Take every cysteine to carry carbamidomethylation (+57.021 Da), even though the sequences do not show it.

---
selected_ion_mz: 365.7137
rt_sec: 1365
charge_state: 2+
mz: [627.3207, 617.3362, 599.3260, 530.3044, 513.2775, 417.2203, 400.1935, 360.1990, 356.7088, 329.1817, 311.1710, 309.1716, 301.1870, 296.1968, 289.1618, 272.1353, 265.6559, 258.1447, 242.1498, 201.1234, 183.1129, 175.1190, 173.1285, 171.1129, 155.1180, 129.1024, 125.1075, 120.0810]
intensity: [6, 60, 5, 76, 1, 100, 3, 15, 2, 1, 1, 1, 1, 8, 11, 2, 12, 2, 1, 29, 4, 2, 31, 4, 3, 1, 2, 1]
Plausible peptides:
1. LSLGAGGR (99%)
Mods: none
Chemical formula: C30H55N11O10
Explained intensity: 96%
Neutral mass: 729.413 Da
Ion assignments:
417.2203	y5
530.3044	y6
617.3362	y7
173.1285	a2
201.1234	b2
360.1990	y4
265.6559	y6(2+)
289.1618	y3
296.1968	b3-H2O
599.3260	y7-H2O
183.1129	b2-H2O
171.1129	int LG
400.1935	y5-NH3
175.1190	y1
272.1353	y3-NH3
258.1447	int SLG
356.7088	precursor-H2O(2+)
329.1817	int SLGA
513.2775	y6-NH3
242.1498	int LGA
309.1716	y7(2+)

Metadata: Sample conditions: run type: standard. The spectra were recorded with HCD fragmentation. Sample: chemically synthesised peptides.